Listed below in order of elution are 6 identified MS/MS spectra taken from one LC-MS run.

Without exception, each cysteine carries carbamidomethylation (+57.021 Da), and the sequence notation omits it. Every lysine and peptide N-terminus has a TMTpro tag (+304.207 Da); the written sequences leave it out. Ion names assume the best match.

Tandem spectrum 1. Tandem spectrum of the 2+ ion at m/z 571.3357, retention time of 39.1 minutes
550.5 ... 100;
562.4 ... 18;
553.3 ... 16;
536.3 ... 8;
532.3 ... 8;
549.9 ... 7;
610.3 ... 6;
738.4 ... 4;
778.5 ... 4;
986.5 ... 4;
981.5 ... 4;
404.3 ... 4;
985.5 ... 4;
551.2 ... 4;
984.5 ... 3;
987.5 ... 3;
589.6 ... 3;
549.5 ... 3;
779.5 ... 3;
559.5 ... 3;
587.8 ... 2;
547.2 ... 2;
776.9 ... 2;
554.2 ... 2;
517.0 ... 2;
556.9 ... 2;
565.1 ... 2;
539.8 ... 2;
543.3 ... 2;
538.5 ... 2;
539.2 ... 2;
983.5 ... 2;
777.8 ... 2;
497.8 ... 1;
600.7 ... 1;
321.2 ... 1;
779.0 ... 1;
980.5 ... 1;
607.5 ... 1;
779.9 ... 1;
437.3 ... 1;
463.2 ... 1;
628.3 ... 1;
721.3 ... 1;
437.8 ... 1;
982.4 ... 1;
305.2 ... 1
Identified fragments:
b1 404.3
b2 532.3
p-H2O(2+) 562.4
y6 610.3
y7 738.4
Likeliest peptide: VQPPPGSR 85%
Chemical formula: C44[13C]7H85N13[15N]2O14; Calculated mass: 1140.6576 Da; Share of listed intensity explained: 16%; Backbone bonds with an ion: 2 of 7; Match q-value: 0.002

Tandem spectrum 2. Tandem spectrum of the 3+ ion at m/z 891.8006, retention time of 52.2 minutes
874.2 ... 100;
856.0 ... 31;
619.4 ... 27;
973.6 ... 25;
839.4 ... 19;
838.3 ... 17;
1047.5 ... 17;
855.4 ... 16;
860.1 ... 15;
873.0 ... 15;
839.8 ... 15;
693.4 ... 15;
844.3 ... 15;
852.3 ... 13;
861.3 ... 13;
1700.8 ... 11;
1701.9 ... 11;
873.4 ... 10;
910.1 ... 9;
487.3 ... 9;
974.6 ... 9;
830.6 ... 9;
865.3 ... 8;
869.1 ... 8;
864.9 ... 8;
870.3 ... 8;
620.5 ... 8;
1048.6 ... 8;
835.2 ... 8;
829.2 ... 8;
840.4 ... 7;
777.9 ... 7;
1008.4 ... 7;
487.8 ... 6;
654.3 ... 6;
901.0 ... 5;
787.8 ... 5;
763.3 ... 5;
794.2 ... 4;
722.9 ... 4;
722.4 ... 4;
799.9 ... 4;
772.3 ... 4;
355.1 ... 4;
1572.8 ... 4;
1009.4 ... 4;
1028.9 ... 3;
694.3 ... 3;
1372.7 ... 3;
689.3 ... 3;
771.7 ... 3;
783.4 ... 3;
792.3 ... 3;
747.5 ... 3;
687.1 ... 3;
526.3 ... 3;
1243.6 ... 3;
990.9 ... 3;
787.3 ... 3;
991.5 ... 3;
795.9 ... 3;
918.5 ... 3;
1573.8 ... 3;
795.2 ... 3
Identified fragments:
y6(2+) 487.3
y3 619.4
y3+i 620.5
b10(2+) 687.1
b4 693.4
b4+i 694.3
b11(2+) 722.4
y4 747.5
b5-H2O 772.3
b12-H2O(2+) 777.9
b6 918.5
y6 973.6
y6+i 974.6
y15(2+) 990.9
b7 1047.5
b7+i 1048.6
b9 1243.6
b10 1372.7
b12 1572.8
b12+i 1573.8
b13 1700.8
b13+i 1701.9
Likeliest peptide: TESAPQEPVEAEQPEQPAK 99%
Chemical formula: C103[13C]14H187N25[15N]4O41; Calculated mass: 2672.3790 Da; Share of listed intensity explained: 30%; Backbone bonds with an ion: 10 of 18; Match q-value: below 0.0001

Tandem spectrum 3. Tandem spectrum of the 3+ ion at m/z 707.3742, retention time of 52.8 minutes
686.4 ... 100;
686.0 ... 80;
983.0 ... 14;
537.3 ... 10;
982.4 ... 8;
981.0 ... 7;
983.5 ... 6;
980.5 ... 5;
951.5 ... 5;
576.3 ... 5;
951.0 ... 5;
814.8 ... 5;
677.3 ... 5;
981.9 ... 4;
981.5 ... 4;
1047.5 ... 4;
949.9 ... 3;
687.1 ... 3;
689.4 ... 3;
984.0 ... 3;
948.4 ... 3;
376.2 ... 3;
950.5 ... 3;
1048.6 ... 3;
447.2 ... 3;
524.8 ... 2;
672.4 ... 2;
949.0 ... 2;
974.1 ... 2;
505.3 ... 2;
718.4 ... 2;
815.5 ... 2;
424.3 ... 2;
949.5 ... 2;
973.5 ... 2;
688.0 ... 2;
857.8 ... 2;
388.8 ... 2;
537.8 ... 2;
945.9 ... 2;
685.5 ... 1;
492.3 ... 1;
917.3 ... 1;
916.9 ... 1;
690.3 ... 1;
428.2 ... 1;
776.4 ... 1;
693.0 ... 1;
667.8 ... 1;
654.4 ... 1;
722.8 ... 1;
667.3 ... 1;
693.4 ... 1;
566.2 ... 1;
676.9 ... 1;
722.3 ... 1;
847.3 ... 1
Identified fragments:
y10(2+) 537.3
b4 677.3
y6 718.4
b8 1047.5
b8+i 1048.6
Likeliest peptide: TAAEVAAEAGARPEGM[+15.9949]IR 90%
Chemical formula: C82[13C]7H151N25[15N]2O30S; Calculated mass: 2119.1016 Da; Share of listed intensity explained: 7%; Backbone bonds with an ion: 3 of 17; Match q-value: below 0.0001

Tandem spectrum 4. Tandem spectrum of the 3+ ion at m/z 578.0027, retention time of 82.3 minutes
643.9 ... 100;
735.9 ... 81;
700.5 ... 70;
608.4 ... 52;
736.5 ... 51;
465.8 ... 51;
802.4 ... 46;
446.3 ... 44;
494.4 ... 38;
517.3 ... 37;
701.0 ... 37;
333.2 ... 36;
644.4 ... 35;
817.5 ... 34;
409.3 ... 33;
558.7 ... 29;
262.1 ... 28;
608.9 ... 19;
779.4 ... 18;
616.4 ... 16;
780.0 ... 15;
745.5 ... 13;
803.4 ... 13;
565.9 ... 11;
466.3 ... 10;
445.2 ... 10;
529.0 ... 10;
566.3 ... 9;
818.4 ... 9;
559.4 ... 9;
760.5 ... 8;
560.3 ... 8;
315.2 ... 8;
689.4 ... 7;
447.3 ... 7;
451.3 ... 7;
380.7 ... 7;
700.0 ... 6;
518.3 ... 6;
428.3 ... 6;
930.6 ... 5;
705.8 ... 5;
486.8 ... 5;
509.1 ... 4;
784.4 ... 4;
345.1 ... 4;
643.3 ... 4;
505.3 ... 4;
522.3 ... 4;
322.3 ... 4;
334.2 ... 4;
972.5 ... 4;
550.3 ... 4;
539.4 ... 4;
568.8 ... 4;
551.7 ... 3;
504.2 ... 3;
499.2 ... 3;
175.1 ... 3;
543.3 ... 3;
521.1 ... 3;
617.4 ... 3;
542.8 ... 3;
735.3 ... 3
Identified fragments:
y1 175.1
y2 262.1
y3-H2O 315.2
y3 333.2
y4-H2O 428.3
y4 446.3
y4+i 447.3
b7(2+) 465.8
y10(2+) 486.8
b8(2+) 494.4
y5-H2O 499.2
y5 517.3
y5+i 518.3
y11(2+) 522.3
b9(2+) 558.7
b10(2+) 608.4
y6 616.4
y6+i 617.4
b11(2+) 643.9
b4 689.4
b12(2+) 700.5
b13(2+) 735.9
y7 745.5
b5 760.5
b14(2+) 779.4
y8-H2O 784.4
y8 802.4
y8+i 803.4
b6 817.5
b6+i 818.4
b7 930.6
y10 972.5
Likeliest peptide: LEAAAGLGEVALASR 99%
Chemical formula: C69[13C]7H131N19[15N]2O24; Calculated mass: 1730.9851 Da; Share of listed intensity explained: 70%; Backbone bonds with an ion: 11 of 14; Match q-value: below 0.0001

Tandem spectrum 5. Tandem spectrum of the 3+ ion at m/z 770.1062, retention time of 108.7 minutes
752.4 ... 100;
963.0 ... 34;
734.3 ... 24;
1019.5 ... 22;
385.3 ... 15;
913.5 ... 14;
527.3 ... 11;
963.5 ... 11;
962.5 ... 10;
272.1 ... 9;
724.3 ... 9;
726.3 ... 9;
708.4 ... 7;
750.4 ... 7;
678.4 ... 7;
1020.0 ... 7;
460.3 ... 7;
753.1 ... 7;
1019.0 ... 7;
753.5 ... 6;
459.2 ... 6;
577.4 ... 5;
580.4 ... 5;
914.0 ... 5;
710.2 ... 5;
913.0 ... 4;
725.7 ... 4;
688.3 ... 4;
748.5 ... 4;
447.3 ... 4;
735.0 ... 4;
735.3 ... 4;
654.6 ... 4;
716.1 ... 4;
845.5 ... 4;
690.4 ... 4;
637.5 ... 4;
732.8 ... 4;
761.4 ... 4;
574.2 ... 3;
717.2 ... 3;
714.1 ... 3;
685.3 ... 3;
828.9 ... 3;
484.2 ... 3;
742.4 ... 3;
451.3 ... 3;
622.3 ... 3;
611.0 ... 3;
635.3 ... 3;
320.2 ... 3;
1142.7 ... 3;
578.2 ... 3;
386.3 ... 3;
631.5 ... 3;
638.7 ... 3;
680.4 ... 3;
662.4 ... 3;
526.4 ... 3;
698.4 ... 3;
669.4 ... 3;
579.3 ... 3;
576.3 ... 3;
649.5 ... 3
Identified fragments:
y2 272.1
y3 385.3
y3+i 386.3
b2 447.3
y4 484.2
b6 845.5
b15(2+) 962.5
y8 1019.5
b9 1142.7
Likeliest peptide: AASPTLPTVFLM[+15.9949]QFVLPR 90%
Chemical formula: C102[13C]7H175N23[15N]2O27S; Calculated mass: 2307.2986 Da; Share of listed intensity explained: 15%; Backbone bonds with an ion: 7 of 17; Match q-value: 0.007

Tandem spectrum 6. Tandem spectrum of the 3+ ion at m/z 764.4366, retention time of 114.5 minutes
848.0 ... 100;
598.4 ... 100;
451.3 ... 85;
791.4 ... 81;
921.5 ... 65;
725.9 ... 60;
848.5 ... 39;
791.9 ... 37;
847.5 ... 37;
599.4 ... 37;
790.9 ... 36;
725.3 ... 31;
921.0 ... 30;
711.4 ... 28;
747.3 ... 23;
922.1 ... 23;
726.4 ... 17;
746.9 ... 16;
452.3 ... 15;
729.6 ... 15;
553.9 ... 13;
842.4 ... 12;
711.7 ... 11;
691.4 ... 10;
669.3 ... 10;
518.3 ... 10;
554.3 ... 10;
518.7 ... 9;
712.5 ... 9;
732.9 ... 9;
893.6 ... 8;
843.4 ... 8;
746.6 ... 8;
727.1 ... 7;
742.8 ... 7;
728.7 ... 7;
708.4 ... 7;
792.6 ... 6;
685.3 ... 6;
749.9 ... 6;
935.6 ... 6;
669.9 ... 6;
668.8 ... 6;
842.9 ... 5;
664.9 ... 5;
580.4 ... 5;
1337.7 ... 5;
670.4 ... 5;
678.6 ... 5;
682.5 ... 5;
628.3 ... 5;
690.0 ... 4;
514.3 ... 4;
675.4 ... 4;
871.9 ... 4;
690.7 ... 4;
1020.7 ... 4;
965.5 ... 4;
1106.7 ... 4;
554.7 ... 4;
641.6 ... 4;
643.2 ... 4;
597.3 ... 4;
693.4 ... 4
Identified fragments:
y1 451.3
b7(2+) 518.3
b8(2+) 553.9
y2-H2O 580.4
y2 598.4
y2+i 599.4
b10(2+) 669.3
y3-H2O 693.4
y3 711.4
b11(2+) 725.9
y11-H2O(2+) 747.3
b12(2+) 791.4
y4 842.4
b13(2+) 847.5
b5 893.6
b14(2+) or y14(2+) 921.0
b8 1106.7
Likeliest peptide: FNTLLAAADDLMLFK 99%
Chemical formula: C94[13C]14H173N19[15N]4O28S; Calculated mass: 2290.2892 Da; Share of listed intensity explained: 47%; Backbone bonds with an ion: 8 of 14; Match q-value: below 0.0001

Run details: Sampled organism(s): Streptomyces formicae. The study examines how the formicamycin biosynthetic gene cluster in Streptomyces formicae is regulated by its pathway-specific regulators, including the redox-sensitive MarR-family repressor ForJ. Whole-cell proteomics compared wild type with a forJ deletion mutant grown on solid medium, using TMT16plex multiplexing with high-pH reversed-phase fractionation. Sample conditions: material: whole-cell biomass; medium: SFM agar; time: 5 days growth. The digest was prepared with trypsin. How were the spectra acquired? On Orbitrap Eclipse, using CID. MS2 resolution: low (0.5 m/z tolerance).